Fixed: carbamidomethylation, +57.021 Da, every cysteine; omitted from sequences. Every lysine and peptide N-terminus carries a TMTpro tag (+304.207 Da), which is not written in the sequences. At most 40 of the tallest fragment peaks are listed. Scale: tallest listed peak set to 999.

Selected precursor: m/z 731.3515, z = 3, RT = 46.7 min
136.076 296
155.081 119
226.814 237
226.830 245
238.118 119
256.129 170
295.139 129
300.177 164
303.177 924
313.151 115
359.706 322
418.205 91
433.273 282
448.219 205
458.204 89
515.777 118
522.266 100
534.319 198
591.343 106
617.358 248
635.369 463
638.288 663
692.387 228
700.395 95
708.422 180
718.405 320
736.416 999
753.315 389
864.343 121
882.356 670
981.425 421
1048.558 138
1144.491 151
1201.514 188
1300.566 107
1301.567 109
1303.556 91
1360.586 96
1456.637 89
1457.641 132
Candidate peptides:
* QTTTPGTGYVEDGYDQR	99%
Modified residues: only the fixed ones
Formula: C87[13C]7H143N23[15N]2O35
Theoretical neutral mass: 2191.0354 Da
Precursor error: -1.2 ppm
Bond coverage: 12 of 16
Precursor neutral mass: 2191.033 Da
Order taken from the database: P5-T7, G13-Y14, Q16-R17
Peaks accounted for: 136.08 Y immonium; 155.08 PG internal; 238.12 TPG-H2O internal; 256.13 TPG internal; 303.18 y2+; 313.15 PGTG internal; 418.21 y3+; 433.27 b1+; 534.32 b2+; 617.36 b3-H2O+; 635.37 b3+; 638.29 y5+; 708.42 a4+; 718.41 b4-H2O+; 736.42 b4+; 753.32 y6+; 864.34 y7-H2O+; 882.36 y7+; 981.43 y8+; 1048.56 b8+; 1144.49 y9+; 1201.51 y10+; 1456.64 y13+; 1457.64 y13+ isotope

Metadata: The sample was digested using trypsin. The measurements were made on Orbitrap Fusion Lumos.